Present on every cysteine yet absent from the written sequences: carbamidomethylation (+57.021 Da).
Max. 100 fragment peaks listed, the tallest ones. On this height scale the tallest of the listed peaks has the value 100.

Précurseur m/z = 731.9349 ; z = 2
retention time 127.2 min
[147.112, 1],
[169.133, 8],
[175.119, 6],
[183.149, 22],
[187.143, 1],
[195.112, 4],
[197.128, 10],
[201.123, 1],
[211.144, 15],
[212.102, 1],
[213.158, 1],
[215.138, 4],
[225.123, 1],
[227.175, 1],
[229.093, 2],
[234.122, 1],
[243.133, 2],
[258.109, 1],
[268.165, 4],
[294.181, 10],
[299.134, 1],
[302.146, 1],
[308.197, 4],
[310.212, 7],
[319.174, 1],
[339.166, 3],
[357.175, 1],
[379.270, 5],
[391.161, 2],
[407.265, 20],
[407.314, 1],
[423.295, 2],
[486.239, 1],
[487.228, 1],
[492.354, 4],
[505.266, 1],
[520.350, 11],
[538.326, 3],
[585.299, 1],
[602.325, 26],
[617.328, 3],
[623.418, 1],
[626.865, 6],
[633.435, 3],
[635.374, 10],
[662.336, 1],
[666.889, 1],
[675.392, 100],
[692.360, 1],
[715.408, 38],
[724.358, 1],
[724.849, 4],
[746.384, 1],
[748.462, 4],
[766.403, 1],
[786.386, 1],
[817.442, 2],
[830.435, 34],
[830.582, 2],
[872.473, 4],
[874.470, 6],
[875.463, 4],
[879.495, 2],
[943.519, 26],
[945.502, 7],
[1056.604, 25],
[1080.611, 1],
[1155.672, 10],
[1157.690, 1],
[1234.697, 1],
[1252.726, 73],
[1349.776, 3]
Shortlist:
- IPPVLIDLPSVSGR [99%]
Precursor error: -0.2 ppm; Bond coverage: 10 of 13; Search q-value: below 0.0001; Protein match: Putative Flp pilus-assembly TadG-like N-terminal domain-containing protein (Bd0148, Q6MRD9); Residues: 164-177; Organism: Bdellovibrio bacteriovorus; Precursor neutral mass: 1461.855 Da; Stretches of unproven order: P9-V11, S12-G13
Assigned peaks:
  169.133 internal-PV-CO
  175.119 y1
  183.149 a2
  195.112 internal-PP
  197.128 internal-PV
  211.144 b2
  213.158 internal-VL
  227.175 internal-LI
  294.181 internal-PPV
  302.146 y3-NH3
  308.197 b3
  310.212 internal-PVL
  319.174 y3
  379.270 a4
  407.265 b4
  423.295 internal-PVLI
  492.354 a5
  520.350 b5
  538.326 internal-PVLID
  585.299 y6-NH3
  602.325 y6
  626.865 y12++
  633.435 b6
  635.374 internal-PPVLID
  675.392 y13++
  715.408 y7
  748.462 b7
  830.435 y8
  943.519 y9
  1056.604 y10
  1155.672 y11
  1252.726 y12
  1349.776 y13

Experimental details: Sample conditions: organism: Bdellovibrio bacteriovorus; material: cells; extract: whole cell extract; method: Q Exactive, HCD, 120 min gradient. The peptides come from proteins digested with trypsin. Fragmented using HCD.